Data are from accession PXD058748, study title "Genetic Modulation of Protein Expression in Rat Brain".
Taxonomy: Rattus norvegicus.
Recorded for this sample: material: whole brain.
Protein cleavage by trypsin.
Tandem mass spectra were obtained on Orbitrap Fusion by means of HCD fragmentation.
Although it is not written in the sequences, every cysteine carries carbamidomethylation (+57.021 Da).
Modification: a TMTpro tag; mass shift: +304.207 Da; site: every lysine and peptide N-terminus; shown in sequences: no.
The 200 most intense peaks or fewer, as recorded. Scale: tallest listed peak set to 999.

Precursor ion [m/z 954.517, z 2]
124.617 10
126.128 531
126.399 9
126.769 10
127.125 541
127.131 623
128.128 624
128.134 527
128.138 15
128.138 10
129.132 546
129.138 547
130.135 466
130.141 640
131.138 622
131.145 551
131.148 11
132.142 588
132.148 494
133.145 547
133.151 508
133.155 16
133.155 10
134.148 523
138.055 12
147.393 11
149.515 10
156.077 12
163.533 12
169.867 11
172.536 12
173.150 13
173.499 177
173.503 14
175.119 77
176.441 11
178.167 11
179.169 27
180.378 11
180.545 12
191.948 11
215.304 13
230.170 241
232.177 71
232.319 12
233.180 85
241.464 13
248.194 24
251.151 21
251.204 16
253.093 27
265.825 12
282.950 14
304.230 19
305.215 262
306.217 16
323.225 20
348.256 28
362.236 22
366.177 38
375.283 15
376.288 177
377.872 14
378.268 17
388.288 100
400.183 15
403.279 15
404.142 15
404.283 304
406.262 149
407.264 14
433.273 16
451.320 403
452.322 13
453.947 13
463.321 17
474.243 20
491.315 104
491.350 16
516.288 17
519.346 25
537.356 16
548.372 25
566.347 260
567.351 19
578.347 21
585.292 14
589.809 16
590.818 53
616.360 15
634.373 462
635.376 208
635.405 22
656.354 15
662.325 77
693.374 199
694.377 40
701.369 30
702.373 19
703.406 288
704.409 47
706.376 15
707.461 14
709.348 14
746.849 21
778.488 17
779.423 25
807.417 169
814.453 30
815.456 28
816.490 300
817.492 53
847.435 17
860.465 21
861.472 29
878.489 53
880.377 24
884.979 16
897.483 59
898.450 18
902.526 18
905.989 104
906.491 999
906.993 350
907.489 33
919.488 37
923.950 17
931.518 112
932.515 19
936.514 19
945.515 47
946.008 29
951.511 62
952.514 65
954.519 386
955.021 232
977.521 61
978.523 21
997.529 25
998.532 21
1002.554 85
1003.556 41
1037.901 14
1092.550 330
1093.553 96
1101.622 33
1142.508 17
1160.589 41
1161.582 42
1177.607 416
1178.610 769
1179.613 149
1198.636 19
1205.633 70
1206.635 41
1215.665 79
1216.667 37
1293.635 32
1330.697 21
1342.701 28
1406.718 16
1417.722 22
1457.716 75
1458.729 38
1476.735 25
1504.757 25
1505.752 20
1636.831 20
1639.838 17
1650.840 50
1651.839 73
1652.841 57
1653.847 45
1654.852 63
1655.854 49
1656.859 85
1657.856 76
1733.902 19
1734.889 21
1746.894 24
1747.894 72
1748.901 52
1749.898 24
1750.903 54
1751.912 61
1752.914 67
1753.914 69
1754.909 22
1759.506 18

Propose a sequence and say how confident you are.
VSSDNVADLHDK, secure

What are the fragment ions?
126.128: reporter
127.125: reporter
127.131: reporter
128.128: reporter
128.134: reporter
128.138: reporter
128.138: reporter
129.132: reporter
129.138: reporter
130.135: reporter
130.141: reporter
131.138: reporter
131.145: reporter
131.148: reporter
132.142: reporter
132.148: reporter
133.145: reporter
133.151: reporter
133.155: reporter
133.155: reporter
134.148: reporter
251.151: int. LH
253.093: int. HD
305.215: intact tag
306.217: intact tag 13C
366.177: int. DLH
376.288: a1
400.183: int. DNVA
404.142: int. SSDN
404.283: b1
451.320: y1
452.322: y1 13C
463.321: a2
491.315: b2
566.347: y2
567.351: y2 13C
578.347: b3
693.374: b4
694.377: b4 13C
703.406: y3
704.409: y3 13C
779.423: a5
807.417: b5
816.490: y4
817.492: y4 13C
878.489: a6
906.491: b6
907.489: b6 13C
931.518: y5
932.515: y5 13C
945.515: precursor-H2O(2+)
954.519: precursor(2+)
955.021: precursor(2+) 13C
977.521: b7
978.523: b7 13C
1002.554: y6
1003.556: y6 13C
1092.550: b8
1093.553: b8 13C
1101.622: y7
1198.636: y8-NH3
1205.633: b9
1206.635: b9 13C
1215.665: y8
1216.667: y8 13C
1330.697: y9
1342.701: b10
1417.722: y10
1457.716: b11
1458.729: b11 13C
1504.757: y11
1505.752: y11 13C

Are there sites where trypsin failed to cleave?
No.